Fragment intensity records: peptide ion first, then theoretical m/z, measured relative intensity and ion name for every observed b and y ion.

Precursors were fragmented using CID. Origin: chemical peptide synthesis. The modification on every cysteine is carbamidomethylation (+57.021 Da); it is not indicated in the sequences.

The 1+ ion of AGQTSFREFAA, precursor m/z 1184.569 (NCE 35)
592.273	5	b6
593.304	7	y5
740.373	14	y6
748.374	43	b7
827.405	17	y7
877.416	28	b8
928.452	8	y8
1024.485	19	b9
1056.511	7	y9
1095.522	43	b10
1113.532	100	y10

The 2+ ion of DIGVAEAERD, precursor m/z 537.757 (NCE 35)
229.118	16	b2
286.140	21	b3
290.146	8	y2
345.656	1	y6++
385.208	42	b4
395.190	2	y7++
419.188	12	y3
423.701	12	y8++
456.245	19	b5
471.238	87	b9++
480.243	18	y9++
490.226	17	y4
585.288	10	b6
619.268	30	y5
656.325	9	b7
690.305	100	y6
785.368	7	b8
789.374	7	y7
846.395	47	y8
941.469	4	b9

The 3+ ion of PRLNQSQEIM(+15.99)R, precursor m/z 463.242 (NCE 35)
175.119	8	y1
218.123	5	y3++
241.148	11	b4++
254.161	8	b2
282.644	5	y4++
305.177	36	b5++
322.154	24	y2
346.673	12	y5++
348.693	53	b6++
367.245	4	b3
390.189	20	y6++
412.722	46	b7++
435.238	51	y3
454.219	9	y7++
477.244	57	b8++
481.288	16	b4
511.240	3	y8++
533.786	8	b9++
564.281	100	y4
567.782	4	y9++
607.303	11	b10++
609.347	32	b5
645.833	3	y10++
692.340	65	y5
696.379	16	b6
779.372	18	y6
824.437	5	b7
953.480	3	b8

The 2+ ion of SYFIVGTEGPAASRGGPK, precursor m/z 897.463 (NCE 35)
358.208	4	y4
398.171	40	b3
511.255	19	b4
514.310	3	y5
564.294	3	y12++
592.805	14	y13++
601.342	15	y6
610.324	7	b5
642.339	13	y14++
667.345	4	b6
672.379	10	y7
698.881	16	y15++
718.862	1	b14++
743.416	5	y8
747.373	2	b15++
768.393	5	b7
772.415	24	y16++
775.884	2	b16++
824.410	4	b17++
840.469	35	y9
853.947	5	y17++
954.457	1	b9
1026.533	25	y11
1122.547	2	b11
1127.580	21	y12
1184.602	100	y13
1193.584	2	b12
1280.616	2	b13
1283.670	37	y14
1396.754	8	y15
1436.717	4	b14
1493.738	2	b15
1550.760	9	b16

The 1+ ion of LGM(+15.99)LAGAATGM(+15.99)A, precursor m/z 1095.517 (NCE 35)
395.159	6	y4
431.232	2	b4
466.197	6	y5
537.234	11	y6
559.291	3	b6
594.255	69	y7
630.328	50	b7
665.292	24	y8
701.365	67	b8
778.376	22	y9
802.413	42	b9
859.434	24	b10
925.412	11	y10
982.433	3	y11
1006.470	100	b11